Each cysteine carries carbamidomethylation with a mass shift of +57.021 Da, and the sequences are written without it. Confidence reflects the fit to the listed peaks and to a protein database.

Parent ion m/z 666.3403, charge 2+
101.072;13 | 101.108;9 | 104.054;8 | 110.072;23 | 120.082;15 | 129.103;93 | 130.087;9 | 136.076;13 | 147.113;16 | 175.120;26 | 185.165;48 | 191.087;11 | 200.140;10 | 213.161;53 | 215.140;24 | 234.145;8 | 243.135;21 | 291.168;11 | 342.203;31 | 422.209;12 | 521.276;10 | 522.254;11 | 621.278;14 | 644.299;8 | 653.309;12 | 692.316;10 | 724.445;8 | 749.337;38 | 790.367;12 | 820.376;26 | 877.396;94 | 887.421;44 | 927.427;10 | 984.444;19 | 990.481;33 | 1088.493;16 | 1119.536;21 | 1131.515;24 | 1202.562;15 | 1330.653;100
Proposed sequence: VLEIGAGAAQCSR, 99%
Mods: only the fixed ones; Elemental formula: C54H94N18O19S; Precursor mass error: -0.2 ppm; Backbone bonds with an ion: 8 of 12; Neutral mass: 1330.666 Da
Labelled peaks: y1+ = 175.12, y5+ = 621.28, y6+ = 692.32, y7+ = 749.34, y8+ = 820.38, y9+ = 877.40, y10+ = 990.48, b2+ = 213.16, b3+ = 342.20, a2+ = 185.17, internal LE-CO = 215.14, internal LE = 243.14, Q immonium = 101.07

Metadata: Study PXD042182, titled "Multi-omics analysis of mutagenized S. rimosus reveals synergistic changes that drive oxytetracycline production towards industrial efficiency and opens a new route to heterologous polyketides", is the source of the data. Sample species: Streptomyces rimosus subsp. rimosus. Digestion of the proteins employed trypsin. The spectra were recorded on Q Exactive HF. Peaks come from MaxQuant's processed lists, in which most multiply charged fragments are given as 1+.